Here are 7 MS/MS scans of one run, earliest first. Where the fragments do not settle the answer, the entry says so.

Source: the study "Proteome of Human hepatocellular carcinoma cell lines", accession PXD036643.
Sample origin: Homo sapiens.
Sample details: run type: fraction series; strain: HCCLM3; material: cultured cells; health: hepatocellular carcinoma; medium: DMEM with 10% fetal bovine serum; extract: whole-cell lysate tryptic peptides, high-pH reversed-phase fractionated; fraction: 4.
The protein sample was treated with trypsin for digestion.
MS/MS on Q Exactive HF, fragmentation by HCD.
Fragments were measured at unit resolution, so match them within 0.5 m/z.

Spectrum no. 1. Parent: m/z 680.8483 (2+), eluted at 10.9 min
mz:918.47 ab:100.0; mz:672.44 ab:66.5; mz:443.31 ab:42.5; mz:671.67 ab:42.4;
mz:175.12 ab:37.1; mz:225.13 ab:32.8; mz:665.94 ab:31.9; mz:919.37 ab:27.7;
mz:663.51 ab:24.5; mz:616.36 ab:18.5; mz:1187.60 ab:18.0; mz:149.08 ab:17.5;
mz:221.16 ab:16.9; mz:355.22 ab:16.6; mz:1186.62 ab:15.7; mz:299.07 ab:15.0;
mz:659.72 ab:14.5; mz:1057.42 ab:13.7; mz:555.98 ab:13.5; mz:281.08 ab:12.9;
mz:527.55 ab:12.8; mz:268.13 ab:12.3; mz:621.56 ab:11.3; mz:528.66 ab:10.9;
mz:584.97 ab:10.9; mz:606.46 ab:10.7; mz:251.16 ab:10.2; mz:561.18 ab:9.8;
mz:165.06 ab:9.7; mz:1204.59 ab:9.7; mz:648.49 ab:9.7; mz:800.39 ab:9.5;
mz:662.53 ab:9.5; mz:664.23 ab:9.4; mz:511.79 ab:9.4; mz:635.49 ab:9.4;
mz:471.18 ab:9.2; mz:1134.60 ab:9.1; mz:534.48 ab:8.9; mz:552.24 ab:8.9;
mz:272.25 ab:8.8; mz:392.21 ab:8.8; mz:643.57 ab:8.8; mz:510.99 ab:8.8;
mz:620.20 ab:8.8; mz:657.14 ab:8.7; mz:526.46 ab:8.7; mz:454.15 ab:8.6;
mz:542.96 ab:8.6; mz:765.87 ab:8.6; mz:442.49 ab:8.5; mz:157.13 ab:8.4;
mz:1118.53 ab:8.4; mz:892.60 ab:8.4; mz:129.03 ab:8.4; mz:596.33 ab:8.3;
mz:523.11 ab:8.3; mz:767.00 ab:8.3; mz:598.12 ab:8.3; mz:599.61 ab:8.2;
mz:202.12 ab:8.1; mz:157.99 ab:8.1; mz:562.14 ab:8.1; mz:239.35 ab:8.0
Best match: ASQRPLSSSASNR
Confidence in the match: low, 60%
Peaks accounted for: {"y(1)-H2O": 157.13, "y(1)": 175.12, "b(4)": 443.31, "b(6)-H2O": 635.49, "precursor-H2O++": 671.67, "y(9)": 918.47, "y(9) isotope": 919.37, "b(12)": 1186.62}

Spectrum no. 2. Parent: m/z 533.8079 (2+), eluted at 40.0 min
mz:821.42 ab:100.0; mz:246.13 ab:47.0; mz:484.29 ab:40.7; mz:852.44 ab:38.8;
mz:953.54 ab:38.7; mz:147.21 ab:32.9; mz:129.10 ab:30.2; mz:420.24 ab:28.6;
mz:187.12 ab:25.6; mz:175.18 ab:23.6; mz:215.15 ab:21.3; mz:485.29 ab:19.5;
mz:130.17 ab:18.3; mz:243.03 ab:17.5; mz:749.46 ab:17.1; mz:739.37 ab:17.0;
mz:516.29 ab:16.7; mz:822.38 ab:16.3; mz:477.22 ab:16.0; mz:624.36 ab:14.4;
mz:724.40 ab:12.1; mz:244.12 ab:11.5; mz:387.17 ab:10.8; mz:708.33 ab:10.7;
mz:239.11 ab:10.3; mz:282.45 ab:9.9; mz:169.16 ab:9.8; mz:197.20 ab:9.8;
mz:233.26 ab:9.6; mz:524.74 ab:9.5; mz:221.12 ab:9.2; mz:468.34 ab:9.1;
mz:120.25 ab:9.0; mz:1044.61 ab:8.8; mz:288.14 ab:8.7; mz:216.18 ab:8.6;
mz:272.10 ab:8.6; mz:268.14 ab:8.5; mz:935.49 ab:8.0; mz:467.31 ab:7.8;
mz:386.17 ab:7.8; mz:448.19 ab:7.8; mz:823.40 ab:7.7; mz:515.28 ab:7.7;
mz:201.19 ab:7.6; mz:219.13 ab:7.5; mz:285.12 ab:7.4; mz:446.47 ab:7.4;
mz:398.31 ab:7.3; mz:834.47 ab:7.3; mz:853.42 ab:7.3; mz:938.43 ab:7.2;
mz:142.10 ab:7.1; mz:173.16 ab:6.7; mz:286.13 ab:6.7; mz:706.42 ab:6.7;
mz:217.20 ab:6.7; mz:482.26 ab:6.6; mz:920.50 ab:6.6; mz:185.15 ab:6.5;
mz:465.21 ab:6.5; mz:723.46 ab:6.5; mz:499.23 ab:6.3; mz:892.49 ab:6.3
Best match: LTLDKLDVK + a sodium ion in place of a proton (+21.982 Da) (site open)
Confidence in the match: fairly high, 90%
Protein: Phosphoglycerate kinase 1 (PGK1, P00558) | Location: 7-15
Peaks accounted for: {"y(1)-H2O": 129.10, "y(1)": 147.21, "a(2)": 187.12, "b(2)-H2O": 197.20, "b(2)": 215.15, "y(2)": 246.13, "b(4)-NH3": 448.19, "b(4)": 465.21, "y(8)++": 477.22, "precursor-H2O++": 524.74, "b(6)": 706.42, "y(6)": 739.37, "b(7)": 821.42, "b(7) isotope": 822.38, "y(7)-H2O": 834.47, "y(7)": 852.44, "y(7) isotope": 853.42, "a(8)": 892.49, "b(8)": 920.50, "y(8)-H2O": 935.49, "y(8)": 953.54}

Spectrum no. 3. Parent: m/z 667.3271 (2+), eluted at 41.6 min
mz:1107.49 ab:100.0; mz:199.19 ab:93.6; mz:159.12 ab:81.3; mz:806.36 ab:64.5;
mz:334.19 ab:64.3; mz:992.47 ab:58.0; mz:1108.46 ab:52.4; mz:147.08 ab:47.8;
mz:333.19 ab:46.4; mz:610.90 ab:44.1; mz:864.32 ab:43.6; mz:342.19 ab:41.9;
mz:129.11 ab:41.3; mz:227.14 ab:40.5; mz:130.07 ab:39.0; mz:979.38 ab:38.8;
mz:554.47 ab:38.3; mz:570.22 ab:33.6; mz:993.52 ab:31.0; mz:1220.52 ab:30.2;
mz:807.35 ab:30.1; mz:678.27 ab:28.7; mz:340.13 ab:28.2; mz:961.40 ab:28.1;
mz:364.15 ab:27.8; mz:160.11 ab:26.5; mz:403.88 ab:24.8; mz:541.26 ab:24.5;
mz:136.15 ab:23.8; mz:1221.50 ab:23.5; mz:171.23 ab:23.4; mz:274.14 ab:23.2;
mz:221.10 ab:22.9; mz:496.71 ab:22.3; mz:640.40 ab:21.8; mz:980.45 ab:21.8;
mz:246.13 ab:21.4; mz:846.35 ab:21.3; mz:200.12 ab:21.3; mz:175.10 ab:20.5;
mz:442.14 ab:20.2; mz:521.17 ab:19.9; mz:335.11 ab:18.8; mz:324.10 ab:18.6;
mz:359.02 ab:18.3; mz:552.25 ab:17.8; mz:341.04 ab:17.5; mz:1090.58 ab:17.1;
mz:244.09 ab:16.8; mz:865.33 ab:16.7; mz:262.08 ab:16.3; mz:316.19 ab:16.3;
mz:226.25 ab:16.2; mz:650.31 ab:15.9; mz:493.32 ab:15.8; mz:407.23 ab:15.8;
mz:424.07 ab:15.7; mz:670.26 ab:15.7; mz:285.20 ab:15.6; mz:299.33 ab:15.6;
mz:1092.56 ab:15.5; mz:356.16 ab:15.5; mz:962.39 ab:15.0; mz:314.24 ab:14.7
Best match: ILDWHVANTDK plus a sodium ion in place of a proton (+21.982 Da), site not determined
Confidence in the match: fairly high, 90%
Protein: Transaldolase (TALDO1, P37837) | Location: 193-203
Peaks accounted for: {"y(1)-H2O": 129.11, "y(1)": 147.08, "W immonium": 159.12, "a(2)": 199.19, "b(2)": 227.14, "a(3)": 314.24, "b(3)-H2O": 324.10, "b(5)++": 333.19, "b(3)": 342.19, "y(7)++": 403.88, "y(8)++": 496.71, "y(5)-H2O": 552.25, "y(9)++": 554.47, "y(5)": 570.22, "y(10)++": 610.90, "y(7)": 806.36, "y(7) isotope": 807.35, "y(8)": 992.47, "y(8) isotope": 993.52, "y(9)": 1107.49, "y(9) isotope": 1108.46, "y(10)": 1220.52, "y(10) isotope": 1221.50}

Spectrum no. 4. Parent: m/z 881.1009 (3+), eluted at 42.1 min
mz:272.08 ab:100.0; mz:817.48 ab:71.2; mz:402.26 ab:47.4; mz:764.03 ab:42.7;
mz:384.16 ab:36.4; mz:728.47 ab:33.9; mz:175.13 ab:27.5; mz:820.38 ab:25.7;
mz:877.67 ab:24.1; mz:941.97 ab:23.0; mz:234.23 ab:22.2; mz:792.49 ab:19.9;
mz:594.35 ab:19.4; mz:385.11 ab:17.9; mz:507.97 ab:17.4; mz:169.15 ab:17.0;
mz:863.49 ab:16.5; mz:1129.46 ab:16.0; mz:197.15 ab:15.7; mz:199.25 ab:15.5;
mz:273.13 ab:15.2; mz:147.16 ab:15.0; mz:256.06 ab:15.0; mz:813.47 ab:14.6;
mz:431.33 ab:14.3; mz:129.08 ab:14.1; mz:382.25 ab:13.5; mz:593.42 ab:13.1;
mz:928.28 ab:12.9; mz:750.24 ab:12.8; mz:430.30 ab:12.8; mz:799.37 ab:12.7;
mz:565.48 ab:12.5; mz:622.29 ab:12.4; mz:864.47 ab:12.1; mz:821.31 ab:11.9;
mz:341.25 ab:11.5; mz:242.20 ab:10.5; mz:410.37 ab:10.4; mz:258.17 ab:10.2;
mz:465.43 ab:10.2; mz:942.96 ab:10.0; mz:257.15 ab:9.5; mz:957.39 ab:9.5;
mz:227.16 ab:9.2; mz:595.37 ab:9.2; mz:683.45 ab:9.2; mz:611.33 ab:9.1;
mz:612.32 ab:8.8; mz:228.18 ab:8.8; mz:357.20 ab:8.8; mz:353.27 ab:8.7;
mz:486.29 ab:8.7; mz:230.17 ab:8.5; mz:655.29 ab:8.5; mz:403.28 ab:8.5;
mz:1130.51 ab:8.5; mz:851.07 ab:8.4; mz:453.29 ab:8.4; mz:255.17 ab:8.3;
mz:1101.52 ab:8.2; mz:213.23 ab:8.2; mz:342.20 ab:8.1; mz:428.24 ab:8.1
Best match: GRPAPGFHHGDGPGN[+0.9840]AVQEIMIPASK
Confidence in the match: low, 60%
Peaks accounted for: {"y(1)-H2O": 129.08, "y(1)": 147.16, "b(2)-NH3": 197.15, "y(2)": 234.23, "b(4)": 382.25, "y(4)-H2O": 384.16, "y(4)": 402.26, "y(4) isotope": 403.28, "b(10)++": 507.97, "b(11)++": 565.48, "b(7)": 683.45, "y(14)++ or b(15)++": 728.47, "b(16)++": 764.03, "b(17)++": 813.47, "b(8)": 820.38, "b(8) isotope": 821.31, "b(18)++": 877.67, "b(19)++": 941.97, "b(9)": 957.39, "b(11)": 1129.46}

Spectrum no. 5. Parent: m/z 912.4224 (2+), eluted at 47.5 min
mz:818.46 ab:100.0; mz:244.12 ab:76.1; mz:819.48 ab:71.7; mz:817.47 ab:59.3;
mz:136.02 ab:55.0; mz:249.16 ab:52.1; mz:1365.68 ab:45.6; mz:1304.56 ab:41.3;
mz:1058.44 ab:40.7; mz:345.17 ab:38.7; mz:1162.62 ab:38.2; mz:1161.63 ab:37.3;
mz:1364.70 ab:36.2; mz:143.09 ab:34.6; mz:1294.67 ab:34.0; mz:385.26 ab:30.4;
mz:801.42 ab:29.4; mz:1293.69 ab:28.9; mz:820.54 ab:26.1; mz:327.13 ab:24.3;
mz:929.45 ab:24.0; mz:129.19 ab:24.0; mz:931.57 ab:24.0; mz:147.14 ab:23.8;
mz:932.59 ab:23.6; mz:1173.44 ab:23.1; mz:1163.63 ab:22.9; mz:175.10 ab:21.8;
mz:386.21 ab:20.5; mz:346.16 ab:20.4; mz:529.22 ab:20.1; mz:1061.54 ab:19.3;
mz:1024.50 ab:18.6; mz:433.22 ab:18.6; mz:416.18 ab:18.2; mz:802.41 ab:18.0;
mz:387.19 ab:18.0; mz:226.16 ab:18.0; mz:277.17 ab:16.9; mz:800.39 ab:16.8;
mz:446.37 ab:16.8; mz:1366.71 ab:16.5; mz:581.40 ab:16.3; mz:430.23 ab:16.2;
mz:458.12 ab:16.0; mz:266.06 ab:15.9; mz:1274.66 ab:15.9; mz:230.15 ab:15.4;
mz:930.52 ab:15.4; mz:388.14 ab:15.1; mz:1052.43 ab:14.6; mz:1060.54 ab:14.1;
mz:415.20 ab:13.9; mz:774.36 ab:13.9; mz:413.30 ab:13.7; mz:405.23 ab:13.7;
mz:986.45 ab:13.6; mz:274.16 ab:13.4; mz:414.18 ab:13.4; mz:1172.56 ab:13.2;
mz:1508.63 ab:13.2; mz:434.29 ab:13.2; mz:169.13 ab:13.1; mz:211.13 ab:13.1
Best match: PAEDMEEEQAFKRSR at M+1
Confidence in the match: very low, 15%
Close rivals: YLMDEGAHLHIYDPK + a sodium ion in place of a proton (+21.982 Da) (site open) (very low, 10%)
Peaks accounted for, assuming the first: {"b(2)": 169.13, "y(1)": 175.10, "y(2)-H2O": 244.12, "a(4)": 385.26, "b(4)": 413.30, "b(8)": 931.57, "y(12)-NH3": 1508.63}

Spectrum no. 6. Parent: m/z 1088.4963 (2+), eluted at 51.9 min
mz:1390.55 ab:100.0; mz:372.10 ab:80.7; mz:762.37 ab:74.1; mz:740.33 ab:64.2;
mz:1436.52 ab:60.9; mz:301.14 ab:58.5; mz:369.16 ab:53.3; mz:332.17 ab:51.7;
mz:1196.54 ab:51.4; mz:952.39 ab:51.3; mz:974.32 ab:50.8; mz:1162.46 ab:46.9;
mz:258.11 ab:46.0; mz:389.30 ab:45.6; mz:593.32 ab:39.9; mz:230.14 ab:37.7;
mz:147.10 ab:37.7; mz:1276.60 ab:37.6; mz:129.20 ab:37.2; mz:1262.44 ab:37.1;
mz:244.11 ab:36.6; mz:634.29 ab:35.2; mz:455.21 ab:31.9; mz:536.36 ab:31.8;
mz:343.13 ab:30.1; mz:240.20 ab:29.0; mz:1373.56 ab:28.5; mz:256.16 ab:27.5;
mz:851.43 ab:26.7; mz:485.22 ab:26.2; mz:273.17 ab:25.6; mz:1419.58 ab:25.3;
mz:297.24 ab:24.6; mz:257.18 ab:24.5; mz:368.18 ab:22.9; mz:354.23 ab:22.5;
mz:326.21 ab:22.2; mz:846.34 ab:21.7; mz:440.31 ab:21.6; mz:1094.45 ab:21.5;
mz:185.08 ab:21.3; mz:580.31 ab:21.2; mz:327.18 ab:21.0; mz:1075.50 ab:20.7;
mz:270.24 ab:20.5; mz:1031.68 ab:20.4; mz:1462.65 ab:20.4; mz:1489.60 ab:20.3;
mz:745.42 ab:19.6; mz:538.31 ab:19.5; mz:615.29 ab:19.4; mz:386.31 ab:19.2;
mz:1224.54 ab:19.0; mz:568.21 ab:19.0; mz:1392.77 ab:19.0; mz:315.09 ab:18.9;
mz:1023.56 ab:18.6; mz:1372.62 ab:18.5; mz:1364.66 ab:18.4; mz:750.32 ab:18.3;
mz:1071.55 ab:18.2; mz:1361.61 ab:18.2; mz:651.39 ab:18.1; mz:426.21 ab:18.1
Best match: IGGDAATTVNNSTPDFGFGGQK with a sodium ion in place of a proton (+21.982 Da); the site is not settled
Confidence in the match: fairly high, 90%
Protein: Far upstream element-binding protein 2 (KHSRP, Q92945) | Location: 88-109
Peaks accounted for: {"y(1)": 147.10, "y(2)-NH3": 258.11, "a(4) or y(3)-NH3": 315.09, "y(3)": 332.17, "b(4)": 343.13, "y(4)": 389.30, "b(6)": 485.22, "y(5)": 536.36, "b(7)-H2O": 568.21, "y(6)": 593.32, "y(7)": 740.33, "y(14)++": 745.42, "y(16)++": 846.34, "y(9)": 974.32, "y(10)": 1075.50, "y(11)": 1162.46, "y(12)": 1276.60, "y(13)-H2O": 1372.62, "y(13)-NH3": 1373.56, "y(13)": 1390.55, "b(15)-NH3": 1419.58, "b(15)": 1436.52, "y(14)": 1489.60}

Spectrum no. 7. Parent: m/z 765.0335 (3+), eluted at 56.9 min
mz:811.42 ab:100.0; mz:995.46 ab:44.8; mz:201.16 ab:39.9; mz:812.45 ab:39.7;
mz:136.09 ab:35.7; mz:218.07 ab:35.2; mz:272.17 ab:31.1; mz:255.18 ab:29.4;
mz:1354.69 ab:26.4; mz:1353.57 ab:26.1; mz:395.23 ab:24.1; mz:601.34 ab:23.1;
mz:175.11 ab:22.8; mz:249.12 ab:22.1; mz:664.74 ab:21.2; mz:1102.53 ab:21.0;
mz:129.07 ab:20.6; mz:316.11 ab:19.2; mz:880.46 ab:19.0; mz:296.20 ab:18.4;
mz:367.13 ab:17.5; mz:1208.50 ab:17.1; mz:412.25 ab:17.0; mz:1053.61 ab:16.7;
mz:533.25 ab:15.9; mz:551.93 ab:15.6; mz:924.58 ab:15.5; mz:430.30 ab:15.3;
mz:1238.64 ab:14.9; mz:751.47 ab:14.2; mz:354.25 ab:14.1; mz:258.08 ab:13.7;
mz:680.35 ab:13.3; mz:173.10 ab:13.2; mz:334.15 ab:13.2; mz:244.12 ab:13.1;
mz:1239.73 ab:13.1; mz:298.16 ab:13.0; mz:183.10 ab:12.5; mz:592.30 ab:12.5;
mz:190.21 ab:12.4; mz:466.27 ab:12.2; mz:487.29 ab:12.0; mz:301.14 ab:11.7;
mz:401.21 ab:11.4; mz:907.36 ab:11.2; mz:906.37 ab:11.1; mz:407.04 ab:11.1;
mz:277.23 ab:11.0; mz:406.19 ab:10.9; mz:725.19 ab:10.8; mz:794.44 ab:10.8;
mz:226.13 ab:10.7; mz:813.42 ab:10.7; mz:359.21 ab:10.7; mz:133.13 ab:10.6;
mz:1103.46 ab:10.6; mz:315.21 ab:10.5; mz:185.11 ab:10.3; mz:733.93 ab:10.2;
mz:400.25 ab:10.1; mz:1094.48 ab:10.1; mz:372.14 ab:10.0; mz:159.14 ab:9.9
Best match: GC[+57.0215]MDSIYLN[+0.9840]GQELPLNSKPR
Confidence in the match: fairly high, 90%
Close rivals: GC[+57.0215]MDSIYLNGQ[+0.9840]ELPLNSKPR (very low, 5%)
Molecular formula: C97H157N27O33S2 | Monoisotopic mass: 2292.0879 Da | Explained intensity: 43% | Protein: Protocadherin Fat 1 (FAT1, Q14517) | Location: 3975-3994
Peaks accounted for, assuming the first: {"Y immonium": 136.09, "y(1)": 175.11, "b(2)": 218.07, "y(4)++": 244.12, "y(2)-NH3": 255.18, "y(2)": 272.17, "y(5)++": 301.14, "y(3)": 400.25, "y(7)++": 406.19, "y(4)": 487.29, "y(5)": 601.34, "y(13)++": 733.93, "y(7)-NH3": 794.44, "y(7)": 811.42, "y(7) isotope": 812.45, "y(8)": 924.58, "y(9)": 1053.61, "y(11)": 1238.64, "y(11) isotope": 1239.73, "y(12)": 1353.57, "y(12) isotope": 1354.69}